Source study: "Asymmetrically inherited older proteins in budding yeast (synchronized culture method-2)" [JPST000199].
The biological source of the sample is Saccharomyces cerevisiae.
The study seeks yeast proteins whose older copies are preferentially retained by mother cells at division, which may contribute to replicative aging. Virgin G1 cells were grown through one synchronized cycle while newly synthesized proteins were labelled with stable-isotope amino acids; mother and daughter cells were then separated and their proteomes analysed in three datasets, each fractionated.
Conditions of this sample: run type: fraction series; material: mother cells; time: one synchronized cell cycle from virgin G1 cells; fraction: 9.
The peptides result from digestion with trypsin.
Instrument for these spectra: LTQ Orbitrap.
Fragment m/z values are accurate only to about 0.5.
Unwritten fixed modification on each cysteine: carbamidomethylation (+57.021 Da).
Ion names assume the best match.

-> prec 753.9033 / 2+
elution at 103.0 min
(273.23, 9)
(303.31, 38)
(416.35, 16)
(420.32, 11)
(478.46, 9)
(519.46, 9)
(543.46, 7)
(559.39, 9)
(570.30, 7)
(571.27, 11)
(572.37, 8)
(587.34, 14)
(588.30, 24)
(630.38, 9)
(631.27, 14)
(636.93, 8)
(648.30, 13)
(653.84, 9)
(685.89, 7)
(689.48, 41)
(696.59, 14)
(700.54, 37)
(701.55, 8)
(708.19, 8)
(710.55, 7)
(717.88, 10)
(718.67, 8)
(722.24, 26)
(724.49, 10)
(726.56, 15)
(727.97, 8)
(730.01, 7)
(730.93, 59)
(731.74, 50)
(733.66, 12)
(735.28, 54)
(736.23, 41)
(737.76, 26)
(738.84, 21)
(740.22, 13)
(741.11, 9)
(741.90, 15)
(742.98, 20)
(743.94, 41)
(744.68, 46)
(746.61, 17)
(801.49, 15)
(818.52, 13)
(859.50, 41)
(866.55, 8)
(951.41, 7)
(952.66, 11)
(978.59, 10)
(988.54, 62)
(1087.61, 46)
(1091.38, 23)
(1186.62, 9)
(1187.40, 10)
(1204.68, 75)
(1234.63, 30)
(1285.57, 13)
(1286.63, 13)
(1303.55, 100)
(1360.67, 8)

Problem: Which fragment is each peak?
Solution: 303.31 [y3 +VGK] | 416.35 [y4 +I] | 689.48 [y6 +CL] | 746.61 [y7 +G] | 859.50 [y8 +I] | 988.54 [y9 +E] | 1087.61 [y10 +V] | 1234.63 [y11 +F] | 273.23 [b3 +NSA] | 420.32 [b4 +F] | 519.46 [b5 +V] | 648.30 [b6 +E] | 818.52 [b8 +IG] | 978.59 [b9 +C] | 1091.38 [b10 +L] | 1204.68 [b11 +I] | 1303.55 [b12 +V] | 1360.67 [b13 +G] | 630.38 [b6-H2O] | 631.27 [b6-NH3] | 801.49 [b8-NH3] | 1186.62 [b11-H2O] | 1285.57 [b12-H2O] | 744.68 [prec-H2O++]

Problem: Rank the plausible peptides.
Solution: NSAFVEIGCLIVGK - secure

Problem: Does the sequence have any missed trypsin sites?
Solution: None.

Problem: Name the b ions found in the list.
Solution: b3, b4, b5, b6, b8, b9, b10, b11, b12 and b13.

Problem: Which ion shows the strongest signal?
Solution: m/z 1303.55 is identified as b12, representing the first 12 residues (NSAFVEIGCLIV), charge 1+.

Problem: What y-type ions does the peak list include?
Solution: y3, y4, y6, y7, y8, y9, y10 and y11.